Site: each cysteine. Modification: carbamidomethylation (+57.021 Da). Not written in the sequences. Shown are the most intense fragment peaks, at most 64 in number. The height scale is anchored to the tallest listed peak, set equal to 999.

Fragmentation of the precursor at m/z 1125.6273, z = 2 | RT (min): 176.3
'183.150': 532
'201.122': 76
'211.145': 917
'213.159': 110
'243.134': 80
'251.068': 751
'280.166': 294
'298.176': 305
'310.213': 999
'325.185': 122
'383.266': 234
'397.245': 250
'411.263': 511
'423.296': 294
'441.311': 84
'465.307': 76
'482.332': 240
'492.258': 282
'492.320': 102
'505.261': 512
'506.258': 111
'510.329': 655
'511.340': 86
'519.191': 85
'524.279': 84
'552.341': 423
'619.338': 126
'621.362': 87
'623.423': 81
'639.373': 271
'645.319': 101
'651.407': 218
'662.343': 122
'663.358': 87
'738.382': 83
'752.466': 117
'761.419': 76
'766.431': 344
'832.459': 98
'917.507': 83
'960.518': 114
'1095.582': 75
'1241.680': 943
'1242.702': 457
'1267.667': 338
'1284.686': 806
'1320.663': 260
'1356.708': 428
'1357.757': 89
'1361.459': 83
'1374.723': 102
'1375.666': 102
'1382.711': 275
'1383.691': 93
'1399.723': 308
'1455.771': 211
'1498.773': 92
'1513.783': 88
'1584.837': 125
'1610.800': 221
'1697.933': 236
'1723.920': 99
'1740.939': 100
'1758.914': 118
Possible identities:
1) LSPLVLEVDPNIQAVRTQ(+0.98)EK (0.80)
2) LSPLVLEVDPNIQAVR(+0.98)TQEK (0.15)
The peaks do not settle the modification site.
Protein match: Keratin, type II cytoskeletal 8 (KRT8, P05787); Position in protein: 73-92
What each peak is, assuming the first:
'183.150': 532 = unknown
'201.122': 76 = b2
'211.145': 917 = unknown
'213.159': 110 = unknown
'243.134': 80 = unknown
'251.068': 751 = unknown
'280.166': 294 = b3-H2O
'298.176': 305 = b3
'310.213': 999 = int PLV
'325.185': 122 = unknown
'383.266': 234 = a4
'397.245': 250 = int SPLV
'411.263': 511 = b4
'423.296': 294 = int PLVL
'441.311': 84 = unknown
'465.307': 76 = unknown
'482.332': 240 = a5
'492.258': 282 = unknown
'492.320': 102 = b5-H2O
'505.261': 512 = unknown
'506.258': 111 = unknown
'510.329': 655 = b5
'511.340': 86 = unknown
'519.191': 85 = unknown
'524.279': 84 = unknown
'552.341': 423 = int PLVLE
'619.338': 126 = unknown
'621.362': 87 = unknown
'623.423': 81 = b6
'639.373': 271 = unknown
'645.319': 101 = y5-NH3
'651.407': 218 = int PLVLEV
'662.343': 122 = y5
'663.358': 87 = unknown
'738.382': 83 = unknown
'752.466': 117 = b7
'761.419': 76 = y6
'766.431': 344 = unknown
'832.459': 98 = y7
'917.507': 83 = unknown
'960.518': 114 = y8
'1095.582': 75 = unknown
'1241.680': 943 = unknown
'1242.702': 457 = unknown
'1267.667': 338 = y11-NH3
'1284.686': 806 = y11
'1320.663': 260 = unknown
'1356.708': 428 = unknown
'1357.757': 89 = unknown
'1361.459': 83 = unknown
'1374.723': 102 = unknown
'1375.666': 102 = unknown
'1382.711': 275 = y12-NH3
'1383.691': 93 = unknown
'1399.723': 308 = y12
'1455.771': 211 = unknown
'1498.773': 92 = y13
'1513.783': 88 = unknown
'1584.837': 125 = unknown
'1610.800': 221 = y14-NH3
'1697.933': 236 = unknown
'1723.920': 99 = y15-NH3
'1740.939': 100 = y15
'1758.914': 118 = unknown

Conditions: The sample analysed here came from Homo sapiens. Recorded for this sample: material: colon mucosa biopsy; clinical group: rheumatoid arthritis, gastrointestinal healthy; method: label-free LC-MS/MS, Q Exactive Plus, positive DDA. Peptides were fragmented with HCD.